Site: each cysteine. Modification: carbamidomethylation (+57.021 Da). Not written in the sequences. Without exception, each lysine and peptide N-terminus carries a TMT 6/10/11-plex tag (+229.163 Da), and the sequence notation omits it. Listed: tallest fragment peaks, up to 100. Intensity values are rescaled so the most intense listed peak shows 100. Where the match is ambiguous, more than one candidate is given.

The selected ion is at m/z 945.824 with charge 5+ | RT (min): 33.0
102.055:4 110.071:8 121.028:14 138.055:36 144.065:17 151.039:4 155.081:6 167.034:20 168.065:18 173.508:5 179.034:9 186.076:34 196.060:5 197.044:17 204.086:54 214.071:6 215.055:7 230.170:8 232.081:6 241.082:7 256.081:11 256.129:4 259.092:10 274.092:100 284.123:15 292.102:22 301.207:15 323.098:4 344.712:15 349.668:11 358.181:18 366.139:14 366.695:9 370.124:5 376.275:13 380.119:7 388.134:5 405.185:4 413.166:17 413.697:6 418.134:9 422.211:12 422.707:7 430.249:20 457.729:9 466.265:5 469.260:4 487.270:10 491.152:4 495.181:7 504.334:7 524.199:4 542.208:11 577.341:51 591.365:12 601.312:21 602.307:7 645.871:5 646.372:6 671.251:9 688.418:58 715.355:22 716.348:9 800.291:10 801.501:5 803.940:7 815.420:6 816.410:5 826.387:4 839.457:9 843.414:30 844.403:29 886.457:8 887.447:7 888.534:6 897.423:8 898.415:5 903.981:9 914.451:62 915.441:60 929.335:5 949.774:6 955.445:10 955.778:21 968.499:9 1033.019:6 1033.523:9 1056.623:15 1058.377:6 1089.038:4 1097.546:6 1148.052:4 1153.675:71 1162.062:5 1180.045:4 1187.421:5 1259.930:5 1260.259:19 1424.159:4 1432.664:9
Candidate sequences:
#1 AEGNNQAPGEEEEEEEEATNTHPPASLPSQK, carrying O-linked sugar of composition HexNAc1Hex1NeuAc2 (+947.323 Da) at an undetermined site (prob. 90%)
Observed mass: 4724.084 Da
Marked peaks: 102.06 -> imm E, 110.07 -> imm H, 138.06 -> HexNAc fragment oxonium, 144.07 -> HexNAc fragment oxonium, 155.08 -> int(PG), 168.07 -> HexNAc-2H2O oxonium, 186.08 -> HexNAc-H2O oxonium, 204.09 -> HexNAc oxonium, 230.17 -> tag ion, 241.08 -> int(EE-H2O), 256.13 -> int(PAS), 259.09 -> int(EE), 274.09 -> NeuAc-H2O oxonium, 284.12 -> int(PGE), 292.10 -> NeuAc oxonium, 301.21 -> b1+, 344.71 -> y4++, 366.14 -> HexHexNAc oxonium, 370.12 -> int(EEE-H2O), 376.28 -> y1+, 388.13 -> int(EEE), 413.17 -> int(PGEE), 430.25 -> b2+, 466.27 -> int(PPASL), 469.26 -> b3-H2O+, 487.27 -> b3+, 504.33 -> y2+, 542.21 -> int(PGEEE), 577.34 -> y9++, 591.37 -> y3+, 601.31 -> b4+, 645.87 -> y10++, 646.37 -> y10++ isotope, 671.25 -> int(PGEEEE), 688.42 -> y4+, 715.36 -> b5+, 801.50 -> y5+, 803.94 -> y13++, 815.42 -> a6+, 826.39 -> b6-NH3+, 839.46 -> y14++, 843.41 -> b6+, 886.46 -> a7+, 888.53 -> y6+, 897.42 -> b7-NH3+, 903.98 -> y15++, 914.45 -> b7+, 955.45 -> y24+++, 955.78 -> y24+++ isotope, 968.50 -> y16++, 1033.02 -> y17++, 1033.52 -> y17++ isotope, 1056.62 -> y8+, 1089.04 -> y18-NH3++, 1097.55 -> y18++, 1153.68 -> y9+, 1162.06 -> y19++, 1259.93 -> Y0+++, 1260.26 -> Y0+++ isotope, 1424.16 -> y24-NH3++, 1432.66 -> y24++

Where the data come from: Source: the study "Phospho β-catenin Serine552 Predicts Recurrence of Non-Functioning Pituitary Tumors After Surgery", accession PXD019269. Sample organism: Homo sapiens. The sample: material: pituitary tumour tissue; clinical group: non-functioning pituitary tumour; extract: TiO2 phosphopeptide enrichment; tmt channels: non-invasive/non-recurrent (126), invasive (127, 129), recurrent (130); fraction: bRPLC fraction 3. The protein sample was treated with trypsin for digestion. Run on LTQ Orbitrap, fragmented with HCD.